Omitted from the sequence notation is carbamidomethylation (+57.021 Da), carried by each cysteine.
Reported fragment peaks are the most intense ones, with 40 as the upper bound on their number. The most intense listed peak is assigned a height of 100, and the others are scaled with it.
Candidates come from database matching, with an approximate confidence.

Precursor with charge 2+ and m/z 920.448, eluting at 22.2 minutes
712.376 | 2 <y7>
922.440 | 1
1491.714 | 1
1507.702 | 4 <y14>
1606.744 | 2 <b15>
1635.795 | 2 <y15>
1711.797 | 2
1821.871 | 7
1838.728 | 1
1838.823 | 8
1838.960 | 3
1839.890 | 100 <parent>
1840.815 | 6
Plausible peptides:
1. GFKGPNENHFHINGGSK [90%]
Mods: none
Chemical formula: C81H118N26O24
Calculated mass: 1838.8812 Da
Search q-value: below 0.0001
Protein's organism: Chryseobacterium nematophagum
Neutral mass: 1838.881 Da
Stretches of unproven order: G1-F2, G4-F10, H11-G15, S16-K17

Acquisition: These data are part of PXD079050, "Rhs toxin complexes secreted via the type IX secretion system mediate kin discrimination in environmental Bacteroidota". The sample derives from Chryseobacterium nematophagum. Experimental condition: material: culture supernatant (secreted proteins); genotype: wild type; time: overnight culture; extract: TCA precipitation. The protease here was trypsin. The instrument used was timsTOF HT.